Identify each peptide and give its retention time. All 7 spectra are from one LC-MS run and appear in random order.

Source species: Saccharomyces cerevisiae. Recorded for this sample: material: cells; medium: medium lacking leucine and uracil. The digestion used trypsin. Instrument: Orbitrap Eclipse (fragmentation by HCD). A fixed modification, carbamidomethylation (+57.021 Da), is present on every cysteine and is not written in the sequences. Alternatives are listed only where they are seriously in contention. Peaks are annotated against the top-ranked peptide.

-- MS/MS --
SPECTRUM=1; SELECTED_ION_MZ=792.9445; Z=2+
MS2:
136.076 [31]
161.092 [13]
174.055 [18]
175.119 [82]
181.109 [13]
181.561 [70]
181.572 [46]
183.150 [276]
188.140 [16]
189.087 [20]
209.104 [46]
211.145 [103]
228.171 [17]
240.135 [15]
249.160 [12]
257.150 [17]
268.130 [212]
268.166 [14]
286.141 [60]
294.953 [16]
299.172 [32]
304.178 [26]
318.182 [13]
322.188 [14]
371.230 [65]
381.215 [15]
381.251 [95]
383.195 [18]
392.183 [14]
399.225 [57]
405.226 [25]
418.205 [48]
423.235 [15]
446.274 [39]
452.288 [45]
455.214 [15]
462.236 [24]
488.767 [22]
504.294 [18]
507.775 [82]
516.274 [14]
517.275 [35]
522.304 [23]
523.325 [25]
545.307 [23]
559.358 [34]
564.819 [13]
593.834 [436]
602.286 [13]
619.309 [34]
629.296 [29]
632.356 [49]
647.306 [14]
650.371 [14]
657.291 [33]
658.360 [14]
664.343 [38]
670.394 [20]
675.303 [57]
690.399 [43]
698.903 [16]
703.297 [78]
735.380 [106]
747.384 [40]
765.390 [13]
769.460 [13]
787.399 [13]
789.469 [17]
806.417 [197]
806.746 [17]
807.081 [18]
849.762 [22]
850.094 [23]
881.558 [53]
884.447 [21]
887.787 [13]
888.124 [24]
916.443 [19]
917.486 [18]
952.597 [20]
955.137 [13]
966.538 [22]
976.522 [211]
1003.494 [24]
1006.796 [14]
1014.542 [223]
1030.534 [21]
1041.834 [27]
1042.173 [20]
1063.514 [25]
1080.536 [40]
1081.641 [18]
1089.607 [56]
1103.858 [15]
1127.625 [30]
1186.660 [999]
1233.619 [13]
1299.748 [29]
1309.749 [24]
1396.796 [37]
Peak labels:
161.092  a2
175.119  y1
183.150  internal PI-CO
189.087  b2
211.145  internal PI
268.130  b3-H2O
286.141  b3
318.182  internal AFV
371.230  a4
381.215  b4-H2O
381.251  internal PIK[Acetyl]
399.225  b4
418.205  y4
452.288  internal PIK[Acetyl]A
488.767  y9^2+
517.275  y5
523.325  internal PIK[Acetyl]AA
545.307  y10^2+
593.834  y11^2+
650.371  y12^2+
664.343  y6
670.394  internal PIK[Acetyl]AAF
698.903  y13^2+
735.380  y7
806.417  y8
976.522  y9
1089.607  y10
1186.660  y11
1299.748  y12
1396.796  y13
Top hit: TSPIPIK[Acetyl]AAFVGADR
Assignment confidence: 99%
Recorded at 73.3 min

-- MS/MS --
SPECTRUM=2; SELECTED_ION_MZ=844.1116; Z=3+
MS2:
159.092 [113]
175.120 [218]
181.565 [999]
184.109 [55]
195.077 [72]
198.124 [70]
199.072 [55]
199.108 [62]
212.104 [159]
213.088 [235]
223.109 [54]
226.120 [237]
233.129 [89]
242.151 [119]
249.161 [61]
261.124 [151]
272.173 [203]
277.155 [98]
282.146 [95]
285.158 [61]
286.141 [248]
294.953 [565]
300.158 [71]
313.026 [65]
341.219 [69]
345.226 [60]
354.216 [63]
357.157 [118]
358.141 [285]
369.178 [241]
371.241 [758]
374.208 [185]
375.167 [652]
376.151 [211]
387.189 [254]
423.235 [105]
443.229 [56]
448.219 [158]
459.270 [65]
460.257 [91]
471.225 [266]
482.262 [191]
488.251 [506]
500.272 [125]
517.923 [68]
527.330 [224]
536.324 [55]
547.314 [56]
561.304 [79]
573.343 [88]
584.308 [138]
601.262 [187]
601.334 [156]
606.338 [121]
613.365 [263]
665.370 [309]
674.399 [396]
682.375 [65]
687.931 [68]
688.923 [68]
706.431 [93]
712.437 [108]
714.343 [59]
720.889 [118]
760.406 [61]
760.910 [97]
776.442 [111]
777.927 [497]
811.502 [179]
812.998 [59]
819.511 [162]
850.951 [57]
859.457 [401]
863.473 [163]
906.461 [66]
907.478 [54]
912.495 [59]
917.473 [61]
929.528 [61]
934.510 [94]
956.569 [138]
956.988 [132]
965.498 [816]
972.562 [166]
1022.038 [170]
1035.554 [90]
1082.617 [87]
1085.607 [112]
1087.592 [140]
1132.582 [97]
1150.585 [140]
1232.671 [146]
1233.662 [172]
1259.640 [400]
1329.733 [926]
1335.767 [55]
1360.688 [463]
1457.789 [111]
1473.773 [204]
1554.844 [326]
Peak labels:
175.120  y1
184.109  a2
195.077  b2-NH3
212.104  b2
357.157  b3-H2O
358.141  b3-NH3
374.208  internal PYL
375.167  b3
376.151  internal PDY
423.235  y3
460.257  a4
471.225  b4-NH3
488.251  b4
536.324  y4
573.343  a5
584.308  b5-NH3
601.262  internal PDYPQ
601.334  b5
665.370  y10^2+
706.431  y5
720.889  y11-NH3^2+
777.927  y12^2+
819.511  y6
850.951  y13-NH3^2+
859.457  y13^2+
956.569  y7
956.988  y15-NH3^2+
965.498  y15^2+
1022.038  y16^2+
1085.607  y8
1232.671  y9
1329.733  y10
1457.789  y11
1554.844  y12
Top hit: NPYLIPDYPQPFEHLK[Acetyl]LFTR
Assignment confidence: 99%
Recorded at 88.9 min

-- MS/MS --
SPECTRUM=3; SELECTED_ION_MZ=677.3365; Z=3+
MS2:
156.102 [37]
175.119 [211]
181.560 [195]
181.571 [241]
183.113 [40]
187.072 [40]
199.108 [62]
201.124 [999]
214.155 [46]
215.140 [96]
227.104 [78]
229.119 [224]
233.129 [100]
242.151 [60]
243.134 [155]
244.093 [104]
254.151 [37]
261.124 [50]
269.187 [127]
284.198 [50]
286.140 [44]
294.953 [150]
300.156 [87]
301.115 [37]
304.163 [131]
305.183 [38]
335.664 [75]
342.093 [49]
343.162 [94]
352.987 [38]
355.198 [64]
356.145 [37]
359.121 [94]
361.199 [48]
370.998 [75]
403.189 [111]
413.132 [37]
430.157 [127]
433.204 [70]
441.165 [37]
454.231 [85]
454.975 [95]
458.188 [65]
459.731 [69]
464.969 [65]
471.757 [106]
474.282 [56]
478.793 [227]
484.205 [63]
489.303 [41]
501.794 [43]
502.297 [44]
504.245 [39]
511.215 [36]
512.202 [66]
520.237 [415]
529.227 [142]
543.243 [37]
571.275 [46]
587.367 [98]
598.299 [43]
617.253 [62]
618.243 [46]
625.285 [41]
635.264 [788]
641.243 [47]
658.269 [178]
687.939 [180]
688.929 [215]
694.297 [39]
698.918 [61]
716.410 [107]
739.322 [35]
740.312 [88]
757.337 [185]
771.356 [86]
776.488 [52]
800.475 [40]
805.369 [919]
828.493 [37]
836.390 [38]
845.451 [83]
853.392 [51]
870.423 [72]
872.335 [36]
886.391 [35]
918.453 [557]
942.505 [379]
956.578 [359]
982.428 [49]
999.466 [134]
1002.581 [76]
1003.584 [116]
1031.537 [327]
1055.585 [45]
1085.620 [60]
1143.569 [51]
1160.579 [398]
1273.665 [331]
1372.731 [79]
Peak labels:
175.119  y1
187.072  internal AD
201.124  a2
215.140  internal IE-CO
229.119  b2
243.134  internal IE
244.093  internal NE
284.198  internal LK[Acetyl]
286.140  internal K[Acetyl]D
300.156  b3
301.115  internal ADN
304.163  y2
343.162  internal NEV
359.121  internal DNE
403.189  y6^2+
430.157  internal ADNE
433.204  y3
458.188  internal DNEV
459.731  y7^2+
511.215  b5-H2O
512.202  b5-NH3
520.237  y4
529.227  b5
617.253  y5-H2O
618.243  y5-NH3
635.264  y5
641.243  b6-NH3
658.269  b6
739.322  b7-H2O
740.312  b7-NH3
757.337  b7
805.369  y6
853.392  b8-NH3
870.423  b8
918.453  y7
999.466  b9
1031.537  y8
1160.579  y9
1273.665  y10
1372.731  y11
Top hit: DIADNEVIELLK[Acetyl]DSEER
Assignment confidence: 99%
Recorded at 88.5 min

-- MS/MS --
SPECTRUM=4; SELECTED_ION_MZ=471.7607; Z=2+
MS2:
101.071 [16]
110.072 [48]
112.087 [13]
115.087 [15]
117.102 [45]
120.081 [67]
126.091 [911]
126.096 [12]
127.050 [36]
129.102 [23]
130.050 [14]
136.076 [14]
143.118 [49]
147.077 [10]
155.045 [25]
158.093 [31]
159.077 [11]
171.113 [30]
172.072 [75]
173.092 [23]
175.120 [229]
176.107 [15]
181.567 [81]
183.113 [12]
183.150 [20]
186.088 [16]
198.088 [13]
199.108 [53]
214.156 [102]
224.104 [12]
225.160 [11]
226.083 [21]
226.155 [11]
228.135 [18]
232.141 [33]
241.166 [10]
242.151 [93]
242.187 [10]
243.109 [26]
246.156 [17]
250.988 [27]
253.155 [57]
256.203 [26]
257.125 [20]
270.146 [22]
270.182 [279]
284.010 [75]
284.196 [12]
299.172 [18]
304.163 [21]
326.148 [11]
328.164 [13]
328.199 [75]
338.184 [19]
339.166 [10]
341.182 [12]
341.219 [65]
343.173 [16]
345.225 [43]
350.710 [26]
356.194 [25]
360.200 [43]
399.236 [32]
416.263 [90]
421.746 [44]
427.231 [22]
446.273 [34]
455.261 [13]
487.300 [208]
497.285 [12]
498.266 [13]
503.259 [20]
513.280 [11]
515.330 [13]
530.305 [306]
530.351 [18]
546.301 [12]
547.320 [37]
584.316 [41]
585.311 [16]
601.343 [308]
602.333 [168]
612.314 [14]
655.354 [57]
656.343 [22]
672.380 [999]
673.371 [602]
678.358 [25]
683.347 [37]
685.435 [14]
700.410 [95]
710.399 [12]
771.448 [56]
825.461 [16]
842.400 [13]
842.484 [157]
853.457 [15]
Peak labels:
101.071  imm(Q)
112.087  imm(R-NH3)
126.091  imm(K(ac)-NH3)
143.118  imm(K(ac))
155.045  b2-NH3
158.093  y1-NH3
172.072  b2
175.120  y1
226.083  b3-NH3
232.141  y2
243.109  b3
343.173  y3-NH3
350.710  y6^2+
356.194  b7^2+
360.200  y3
513.280  y5-NH3
530.305  y5
700.410  y6
771.448  y7
Top hit: GNAK[Acetyl]GIQGR
Assignment confidence: 99%
Recorded at 12.7 min

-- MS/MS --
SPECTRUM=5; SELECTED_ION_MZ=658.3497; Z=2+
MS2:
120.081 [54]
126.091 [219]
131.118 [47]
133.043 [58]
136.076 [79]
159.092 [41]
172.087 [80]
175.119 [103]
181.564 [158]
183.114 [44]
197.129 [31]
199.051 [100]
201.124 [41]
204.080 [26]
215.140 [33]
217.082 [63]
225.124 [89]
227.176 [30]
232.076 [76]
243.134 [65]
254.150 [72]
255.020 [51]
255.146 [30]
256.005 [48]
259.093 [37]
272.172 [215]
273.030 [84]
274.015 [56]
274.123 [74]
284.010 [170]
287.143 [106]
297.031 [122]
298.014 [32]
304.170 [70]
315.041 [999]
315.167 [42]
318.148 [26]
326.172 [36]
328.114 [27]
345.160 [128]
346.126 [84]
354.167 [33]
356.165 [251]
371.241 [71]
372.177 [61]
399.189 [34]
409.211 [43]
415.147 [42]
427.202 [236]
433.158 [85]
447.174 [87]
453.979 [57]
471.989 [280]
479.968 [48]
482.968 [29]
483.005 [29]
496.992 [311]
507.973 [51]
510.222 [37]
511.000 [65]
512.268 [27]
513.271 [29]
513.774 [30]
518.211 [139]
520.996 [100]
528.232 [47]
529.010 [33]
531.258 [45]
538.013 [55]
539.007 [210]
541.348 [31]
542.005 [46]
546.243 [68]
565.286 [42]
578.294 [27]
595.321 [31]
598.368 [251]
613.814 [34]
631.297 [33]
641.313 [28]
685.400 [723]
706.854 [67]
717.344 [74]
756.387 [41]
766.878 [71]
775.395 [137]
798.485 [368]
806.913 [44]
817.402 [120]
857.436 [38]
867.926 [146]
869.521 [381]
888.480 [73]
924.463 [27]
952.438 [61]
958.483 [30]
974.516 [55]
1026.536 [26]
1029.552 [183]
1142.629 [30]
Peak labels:
126.091  imm(K(ac)-NH3)
133.043  imm(C(cam))
175.119  y1
255.146  y2-NH3
272.172  y2
287.143  b2
315.167  internal SGK[Acetyl]
345.160  internal LCA
371.241  y3
447.174  b3
518.211  b4
541.348  y4
598.368  y5
631.297  b5
685.400  y6
798.485  y7
869.521  y8
1029.552  y9
1142.629  y10
Top hit: [Acetyl]-MLCAISGK[Acetyl]VPR
Assignment confidence: 99%
Recorded at 80.5 min

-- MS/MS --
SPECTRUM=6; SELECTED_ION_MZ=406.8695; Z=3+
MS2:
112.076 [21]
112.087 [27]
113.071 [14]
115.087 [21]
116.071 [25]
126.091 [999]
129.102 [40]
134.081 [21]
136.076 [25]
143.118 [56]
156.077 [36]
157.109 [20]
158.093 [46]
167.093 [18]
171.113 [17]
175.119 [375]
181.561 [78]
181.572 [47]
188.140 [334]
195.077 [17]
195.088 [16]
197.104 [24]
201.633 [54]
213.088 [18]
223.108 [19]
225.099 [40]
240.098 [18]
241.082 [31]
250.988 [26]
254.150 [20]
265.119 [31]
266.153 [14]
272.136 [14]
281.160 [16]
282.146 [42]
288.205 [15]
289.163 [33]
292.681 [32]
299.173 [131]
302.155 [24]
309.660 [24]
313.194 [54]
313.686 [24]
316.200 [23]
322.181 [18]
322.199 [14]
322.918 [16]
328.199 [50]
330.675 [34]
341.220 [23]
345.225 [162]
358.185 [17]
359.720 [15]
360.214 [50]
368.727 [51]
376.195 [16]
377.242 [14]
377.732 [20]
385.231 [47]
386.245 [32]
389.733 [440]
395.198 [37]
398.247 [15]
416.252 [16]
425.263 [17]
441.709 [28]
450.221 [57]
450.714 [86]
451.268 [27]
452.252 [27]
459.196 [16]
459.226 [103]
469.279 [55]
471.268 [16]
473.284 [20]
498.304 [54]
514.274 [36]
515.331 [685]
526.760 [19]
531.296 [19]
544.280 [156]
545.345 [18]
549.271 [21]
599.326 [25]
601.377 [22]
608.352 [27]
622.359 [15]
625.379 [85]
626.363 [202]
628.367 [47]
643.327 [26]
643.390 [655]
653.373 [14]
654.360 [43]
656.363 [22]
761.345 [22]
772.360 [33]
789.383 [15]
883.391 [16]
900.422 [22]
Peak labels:
112.087  imm(R-NH3)
126.091  imm(K(ac)-NH3)
143.118  imm(K(ac))
157.109  y1-H2O
158.093  y1-NH3
175.119  y1
201.633  y3^2+
266.153  y4^2+
302.155  b2
330.675  y5^2+
385.231  y3-NH3
395.198  y6^2+
450.221  y7-H2O^2+
450.714  y7-NH3^2+
459.226  y7^2+
514.274  y4-NH3
531.296  y4
544.280  y8^2+
772.360  y6-NH3
789.383  y6
900.422  y7-NH3
Top hit: MK[Acetyl]QEEEARR
Assignment confidence: 99%
Recorded at 10.0 min

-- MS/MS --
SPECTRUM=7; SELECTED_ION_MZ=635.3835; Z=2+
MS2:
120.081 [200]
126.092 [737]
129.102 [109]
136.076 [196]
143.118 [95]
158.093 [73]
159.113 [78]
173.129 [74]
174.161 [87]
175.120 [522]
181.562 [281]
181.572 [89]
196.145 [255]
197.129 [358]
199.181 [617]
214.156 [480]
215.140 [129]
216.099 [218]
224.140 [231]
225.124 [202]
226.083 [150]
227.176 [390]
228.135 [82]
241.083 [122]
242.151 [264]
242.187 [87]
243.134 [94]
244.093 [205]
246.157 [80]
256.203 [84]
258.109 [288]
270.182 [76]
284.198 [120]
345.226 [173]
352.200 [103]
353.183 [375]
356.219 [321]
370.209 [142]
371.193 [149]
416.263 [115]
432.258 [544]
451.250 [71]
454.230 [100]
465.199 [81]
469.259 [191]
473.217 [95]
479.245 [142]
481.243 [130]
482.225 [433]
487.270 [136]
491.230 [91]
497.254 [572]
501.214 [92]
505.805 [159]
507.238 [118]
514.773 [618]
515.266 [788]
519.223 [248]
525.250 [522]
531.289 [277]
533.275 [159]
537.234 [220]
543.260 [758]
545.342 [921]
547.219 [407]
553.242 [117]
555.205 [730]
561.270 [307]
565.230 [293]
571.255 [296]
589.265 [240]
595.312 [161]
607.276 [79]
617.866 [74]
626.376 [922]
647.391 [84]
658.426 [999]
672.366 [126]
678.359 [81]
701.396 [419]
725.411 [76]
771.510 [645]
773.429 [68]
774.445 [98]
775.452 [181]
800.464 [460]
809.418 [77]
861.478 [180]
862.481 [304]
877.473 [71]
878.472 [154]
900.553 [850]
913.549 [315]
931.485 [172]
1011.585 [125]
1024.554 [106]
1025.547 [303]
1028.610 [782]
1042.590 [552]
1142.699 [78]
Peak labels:
126.092  imm(K(ac)-NH3)
143.118  imm(K(ac))
158.093  y1-NH3
175.120  y1
214.156  a2
224.140  b2-H2O
225.124  b2-NH3
242.151  b2
345.226  y2
352.200  b3-H2O
353.183  b3-NH3
356.219  internal ELI
370.209  b3
371.193  internal LQE
432.258  y3
481.243  b4-H2O
482.225  b4-NH3
505.805  y8-H2O^2+
545.342  y4
595.312  b5-NH3
626.376  precursor-H2O^2+
658.426  y5
771.510  y6
900.553  y7
1011.585  y8-NH3
1028.610  y8
Top hit: QLQELIISK[Acetyl]R
Assignment confidence: 99%
Recorded at 54.5 min